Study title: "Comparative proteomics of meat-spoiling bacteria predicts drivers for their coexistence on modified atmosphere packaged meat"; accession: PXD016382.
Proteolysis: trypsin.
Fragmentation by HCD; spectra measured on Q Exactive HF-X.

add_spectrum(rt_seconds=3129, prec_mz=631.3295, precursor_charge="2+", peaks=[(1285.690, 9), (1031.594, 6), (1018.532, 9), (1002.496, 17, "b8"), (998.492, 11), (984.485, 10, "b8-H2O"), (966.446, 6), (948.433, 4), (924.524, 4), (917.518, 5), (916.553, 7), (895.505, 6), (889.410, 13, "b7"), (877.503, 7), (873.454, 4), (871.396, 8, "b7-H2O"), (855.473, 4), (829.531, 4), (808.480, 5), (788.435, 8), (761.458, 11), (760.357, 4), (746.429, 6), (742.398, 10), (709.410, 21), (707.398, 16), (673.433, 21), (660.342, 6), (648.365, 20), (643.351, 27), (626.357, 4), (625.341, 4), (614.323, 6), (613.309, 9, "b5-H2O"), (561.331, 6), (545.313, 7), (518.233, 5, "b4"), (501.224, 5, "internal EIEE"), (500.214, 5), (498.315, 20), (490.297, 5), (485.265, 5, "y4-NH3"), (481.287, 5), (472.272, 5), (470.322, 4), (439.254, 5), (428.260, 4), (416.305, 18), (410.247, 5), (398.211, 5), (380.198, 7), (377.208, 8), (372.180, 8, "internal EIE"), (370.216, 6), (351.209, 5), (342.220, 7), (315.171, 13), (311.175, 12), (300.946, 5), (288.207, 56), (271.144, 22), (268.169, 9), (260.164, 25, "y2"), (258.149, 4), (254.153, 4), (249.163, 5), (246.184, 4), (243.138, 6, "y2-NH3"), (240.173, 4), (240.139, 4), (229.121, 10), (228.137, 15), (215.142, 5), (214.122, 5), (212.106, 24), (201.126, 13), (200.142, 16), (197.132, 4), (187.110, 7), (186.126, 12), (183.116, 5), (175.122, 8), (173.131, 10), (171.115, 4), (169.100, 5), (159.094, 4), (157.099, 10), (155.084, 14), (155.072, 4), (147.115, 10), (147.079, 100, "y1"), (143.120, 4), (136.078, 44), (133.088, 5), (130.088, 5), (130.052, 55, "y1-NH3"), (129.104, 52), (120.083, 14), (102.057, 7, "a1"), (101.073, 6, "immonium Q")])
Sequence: EMKEIEELIQ
Estimated probability: 95%
Other candidates: none found
Formula: C54H92N12O20S
Monoisotopic mass: 1260.6272 Da
Mass error: +13.7 ppm
Matched intensity: 25%
Bonds covered: 4 of 9
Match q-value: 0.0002
Protein match: tRNA (Adenine(22)-N(1))-methyltransferase TrmK (CKN69_09835, A0A7Z8CZ01)
Residues: 224-233
Species: Carnobacterium divergens
Residues the ladder does not order: E1-E4, I5-E7
Probably mixed in: KGVNVPNVSINLPGITEKDAADIR [z=4] - 175.122: y1; 186.126: b2; 288.207: y2; 545.313: y5; 660.342: y6; 709.410: b7; 788.435: y7; 808.480: b8; 1018.532: y9; 1285.690: y12